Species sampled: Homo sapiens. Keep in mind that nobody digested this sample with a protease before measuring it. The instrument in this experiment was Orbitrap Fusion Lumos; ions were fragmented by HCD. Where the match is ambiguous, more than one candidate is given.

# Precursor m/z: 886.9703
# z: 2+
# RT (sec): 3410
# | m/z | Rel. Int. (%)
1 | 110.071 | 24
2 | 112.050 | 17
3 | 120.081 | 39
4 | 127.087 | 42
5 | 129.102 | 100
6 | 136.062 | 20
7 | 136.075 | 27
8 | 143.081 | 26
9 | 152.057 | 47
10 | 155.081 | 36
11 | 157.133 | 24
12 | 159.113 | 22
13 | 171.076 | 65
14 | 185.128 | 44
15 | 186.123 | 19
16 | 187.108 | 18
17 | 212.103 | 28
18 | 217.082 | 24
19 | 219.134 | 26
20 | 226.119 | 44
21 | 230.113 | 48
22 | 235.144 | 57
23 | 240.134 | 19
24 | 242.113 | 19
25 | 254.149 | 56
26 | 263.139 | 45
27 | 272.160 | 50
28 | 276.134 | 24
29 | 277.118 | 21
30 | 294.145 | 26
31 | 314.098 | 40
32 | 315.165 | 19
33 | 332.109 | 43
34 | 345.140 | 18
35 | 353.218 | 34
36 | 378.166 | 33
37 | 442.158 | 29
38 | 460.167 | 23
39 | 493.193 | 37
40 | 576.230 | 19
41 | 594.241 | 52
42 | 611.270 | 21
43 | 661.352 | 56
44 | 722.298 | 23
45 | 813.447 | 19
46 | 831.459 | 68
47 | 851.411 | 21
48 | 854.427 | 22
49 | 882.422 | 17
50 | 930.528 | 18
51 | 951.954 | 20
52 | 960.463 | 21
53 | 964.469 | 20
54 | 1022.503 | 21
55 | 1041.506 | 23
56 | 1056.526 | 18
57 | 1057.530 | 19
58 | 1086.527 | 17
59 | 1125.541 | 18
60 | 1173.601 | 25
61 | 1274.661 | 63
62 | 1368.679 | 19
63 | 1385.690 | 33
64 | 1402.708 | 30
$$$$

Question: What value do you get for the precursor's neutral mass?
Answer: A neutral mass of 1771.926 Da follows from (m/z − 1.00728) × 2.

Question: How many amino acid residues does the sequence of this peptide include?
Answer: It contains 17 residues.

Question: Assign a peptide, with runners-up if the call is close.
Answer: IASVQTNEVGLKQADTV (high)

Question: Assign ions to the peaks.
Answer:
  157.133 a2
  185.128 b2
  219.134 y2
  254.149 b3-H2O
  272.160 b3
  315.165 SVQ internal
  345.140 TNE internal
  353.218 b4-H2O
  661.352 y6
  813.447 y8-H2O
  831.459 y8
  930.528 y9
  1173.601 y11
  1274.661 y12
  1385.690 y13-NH3
  1402.708 y13